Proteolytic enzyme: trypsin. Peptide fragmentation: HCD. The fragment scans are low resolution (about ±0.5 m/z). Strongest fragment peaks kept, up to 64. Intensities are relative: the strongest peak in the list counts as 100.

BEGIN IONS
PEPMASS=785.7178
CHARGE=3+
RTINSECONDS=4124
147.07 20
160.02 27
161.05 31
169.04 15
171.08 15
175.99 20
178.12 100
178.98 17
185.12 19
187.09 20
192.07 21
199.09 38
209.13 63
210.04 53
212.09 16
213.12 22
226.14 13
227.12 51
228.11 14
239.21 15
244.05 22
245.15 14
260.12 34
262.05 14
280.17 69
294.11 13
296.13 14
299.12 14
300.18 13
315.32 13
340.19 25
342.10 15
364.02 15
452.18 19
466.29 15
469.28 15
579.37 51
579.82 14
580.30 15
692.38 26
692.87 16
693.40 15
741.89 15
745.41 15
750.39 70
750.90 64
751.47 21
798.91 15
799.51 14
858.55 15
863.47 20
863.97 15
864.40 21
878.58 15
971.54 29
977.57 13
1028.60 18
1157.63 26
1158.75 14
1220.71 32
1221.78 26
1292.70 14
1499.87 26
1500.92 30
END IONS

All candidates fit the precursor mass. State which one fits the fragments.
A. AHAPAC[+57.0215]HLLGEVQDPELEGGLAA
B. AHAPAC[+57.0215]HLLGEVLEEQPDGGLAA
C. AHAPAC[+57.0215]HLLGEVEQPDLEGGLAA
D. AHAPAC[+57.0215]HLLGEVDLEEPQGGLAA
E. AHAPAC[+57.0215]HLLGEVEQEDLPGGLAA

AHAPAC[+57.0215]HLLGEVQDPELEGGLAA, option A. Counting the matched b and y ions gives 14 for A, 10 for B, 11 for C, 10 for D and 10 for E.

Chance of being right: 99%
Ions assigned: y2+ +AA at 161.05; b2+ +AH at 209.13; b3+ +A at 280.17; b7+ at 745.41; b8+ +L at 858.55; b10+ +LG at 1028.60; b11+ +E at 1157.63; b11++ at 579.37; b13++ +VQ at 692.87; b14+ +D at 1499.87; b14++ at 750.39; b15++ +P at 798.91; b16++ +E at 863.47; y10+ or b9+ at 971.54; b11+ iso1 at 1158.75; b14+ iso1 at 1500.92